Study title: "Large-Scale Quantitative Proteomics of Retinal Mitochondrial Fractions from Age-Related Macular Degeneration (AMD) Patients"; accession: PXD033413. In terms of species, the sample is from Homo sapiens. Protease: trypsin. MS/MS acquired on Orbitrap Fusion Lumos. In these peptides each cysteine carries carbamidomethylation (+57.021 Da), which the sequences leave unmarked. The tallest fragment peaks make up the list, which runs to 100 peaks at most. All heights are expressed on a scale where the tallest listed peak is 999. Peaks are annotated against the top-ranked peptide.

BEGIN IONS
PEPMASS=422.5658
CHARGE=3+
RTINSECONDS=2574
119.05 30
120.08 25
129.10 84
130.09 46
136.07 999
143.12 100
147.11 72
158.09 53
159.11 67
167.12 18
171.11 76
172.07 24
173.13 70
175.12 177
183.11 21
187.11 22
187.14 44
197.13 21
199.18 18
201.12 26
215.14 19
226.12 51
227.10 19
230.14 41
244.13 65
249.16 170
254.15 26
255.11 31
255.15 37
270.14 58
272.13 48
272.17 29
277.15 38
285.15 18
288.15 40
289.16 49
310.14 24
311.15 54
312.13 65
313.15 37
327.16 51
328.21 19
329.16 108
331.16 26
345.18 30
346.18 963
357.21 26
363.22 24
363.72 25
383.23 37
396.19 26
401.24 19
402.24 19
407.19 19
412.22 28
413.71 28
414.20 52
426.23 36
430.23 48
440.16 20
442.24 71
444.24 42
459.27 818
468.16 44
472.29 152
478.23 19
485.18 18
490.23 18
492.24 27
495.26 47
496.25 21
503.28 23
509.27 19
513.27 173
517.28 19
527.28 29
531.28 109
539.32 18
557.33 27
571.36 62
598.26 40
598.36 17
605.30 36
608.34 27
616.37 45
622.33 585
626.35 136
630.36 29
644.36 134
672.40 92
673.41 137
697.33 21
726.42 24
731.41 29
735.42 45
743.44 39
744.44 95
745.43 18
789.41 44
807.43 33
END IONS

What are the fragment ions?
175.12 (y(1)) | 289.16 (y(2)) | 346.18 (y(3)) | 459.27 (y(4)) | 230.14 (y(4)++) | 622.33 (y(5)) | 735.42 (y(6)) | 244.13 (b(2)) | 331.16 (b(3)) | 430.23 (b(4)) | 531.28 (b(5)) | 644.36 (b(6)) | 807.43 (b(7)) | 158.09 (y(1)-NH3) | 272.13 (y(2)-NH3) | 329.16 (y(3)-NH3) | 442.24 (y(4)-NH3) | 605.30 (y(5)-NH3) | 226.12 (b(2)-H2O) | 227.10 (b(2)-NH3) | 313.15 (b(3)-H2O) | 412.22 (b(4)-H2O) | 513.27 (b(5)-H2O) | 626.35 (b(6)-H2O) | 789.41 (b(7)-H2O) | 402.24 (a(4)) | 503.28 (a(5)) | 616.37 (a(6)) | 143.12 (int LG-CO) | 159.11 (int SV-CO) | 171.11 (int LG) | 172.07 (int GN) | 173.13 (int VT-CO) | 183.11 (int VT-H2O) | 187.11 (int SV) | 187.14 (int TI-CO) | 197.13 (int TI-H2O) | 201.12 (int VT) | 215.14 (int TI) | 249.16 (int IY-CO) | 270.14 (int SVT-H2O) | 277.15 (int IY) | 285.15 (int LGN) | 288.15 (int SVT) | 401.24 (int SVTI) | 136.07 (imm(Y))

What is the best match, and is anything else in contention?
DKSVTIYLGNR
Confidence: confident
Lower-ranked matches: none found

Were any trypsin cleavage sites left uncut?
1 missed: after K2.

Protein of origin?
S-arrestin (SAG, P10523), residues 23 to 33.

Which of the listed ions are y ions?
y1, y2, y3, y4, y5 and y6.